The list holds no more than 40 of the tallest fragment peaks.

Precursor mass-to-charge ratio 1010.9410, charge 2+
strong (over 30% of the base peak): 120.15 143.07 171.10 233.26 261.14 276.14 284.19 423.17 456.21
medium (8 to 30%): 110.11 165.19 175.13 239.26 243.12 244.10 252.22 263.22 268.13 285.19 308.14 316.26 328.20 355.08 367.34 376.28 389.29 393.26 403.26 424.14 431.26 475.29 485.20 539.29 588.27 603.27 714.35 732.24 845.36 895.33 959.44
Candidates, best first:
  AVLFQNEMENLEM(+15.99)HNEG	confident, 99%
Modified residues: oxidation on M13 | Formula: C84H129N23O31S2 | Monoisotopic mass: 2019.8666 Da | Mass error: +0.4 ppm | Backbone bonds with an ion: 8 of 16 | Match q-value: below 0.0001 | Residues the ladder does not order: A1-V2, Q5-E9, H14-G17
Explained peaks:
110.11	immonium H
120.15	immonium F
143.07	a(2)
171.10	b(2)
284.19	b(3)
403.26	a(4)
431.26	b(4)
456.21	y(4)
603.27	y(5)
732.24	y(6)
845.36	y(7)
959.44	y(8)

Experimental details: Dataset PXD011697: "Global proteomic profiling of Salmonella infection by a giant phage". The material is from Salmonella phage SPN3US. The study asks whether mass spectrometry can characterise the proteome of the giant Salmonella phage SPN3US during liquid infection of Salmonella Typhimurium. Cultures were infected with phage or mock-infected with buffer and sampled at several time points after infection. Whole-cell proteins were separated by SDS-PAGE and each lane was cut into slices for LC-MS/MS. Conditions of this sample: material: cells; medium: M9CA medium with glucose. Digestion protease: trypsin. Analysis was carried out on Orbitrap Fusion Lumos. Fragment masses are of low resolution, good to about 0.5 m/z.